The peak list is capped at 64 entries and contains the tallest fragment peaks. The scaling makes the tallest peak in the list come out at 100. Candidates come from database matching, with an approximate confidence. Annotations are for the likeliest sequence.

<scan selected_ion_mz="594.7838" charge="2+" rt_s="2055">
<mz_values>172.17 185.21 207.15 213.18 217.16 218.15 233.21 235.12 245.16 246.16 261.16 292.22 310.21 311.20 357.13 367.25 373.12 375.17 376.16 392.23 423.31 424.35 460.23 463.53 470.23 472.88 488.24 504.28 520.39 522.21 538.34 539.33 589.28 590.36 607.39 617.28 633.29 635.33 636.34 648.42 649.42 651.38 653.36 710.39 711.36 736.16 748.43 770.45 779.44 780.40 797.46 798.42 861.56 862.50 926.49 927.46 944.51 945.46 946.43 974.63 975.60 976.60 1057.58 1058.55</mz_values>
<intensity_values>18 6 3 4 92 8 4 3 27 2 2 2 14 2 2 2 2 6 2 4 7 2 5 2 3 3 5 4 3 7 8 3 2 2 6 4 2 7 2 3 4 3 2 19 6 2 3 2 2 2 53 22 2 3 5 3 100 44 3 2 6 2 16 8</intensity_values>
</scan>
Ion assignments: 310.21 (y2 +YK), 423.31 (y3 +I), 538.34 (y4 +D), 653.36 (y5 +D), 710.39 (y6 +G), 797.46 (y7 +S), 944.51 (y8 +F), 472.88 (y8^2), 1057.58 (y9 +L), 245.16 (b2 +ML), 392.23 (b3 +F), 651.38 (b6 +SGD), 292.22 (y2-H2O), 635.33 (y5-H2O), 779.44 (y7-H2O), 780.40 (y7-NH3), 926.49 (y8-H2O), 633.29 (b6-H2O), 748.43 (b7-H2O), 217.16 (a2), 424.35 (y3 isotope), 539.33 (y4 isotope), 711.36 (y6 isotope), 798.42 (y7 isotope), 945.46 (y8 isotope), 1058.55 (y9 isotope)
Call: MLFSGDDIYK
Match confidence: secure
Other contenders: none
Mods: none | Formula: C54H81N11O17S | Calculated monoisotopic mass: 1187.5533 Da | Mass error: -0.2 ppm | Intensity explained: 76% | Backbone bonds with an ion: 8 of 9 | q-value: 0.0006 | Observed mass: 1187.553 Da | Order taken from the database: Y9-K10

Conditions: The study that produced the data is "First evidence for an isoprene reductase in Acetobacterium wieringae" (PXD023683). Recorded for this sample: organism: enrichment culture (Acetobacterium wieringae and Comamonas sp.); material: cells; medium: H2/bicarbonate minimal medium; treatment: no isoprene; time: 10 days. The peptides result from digestion with trypsin. Tandem mass spectra were obtained on Orbitrap Fusion Lumos by means of HCD fragmentation. Fragment masses are of low resolution, good to about 0.5 m/z.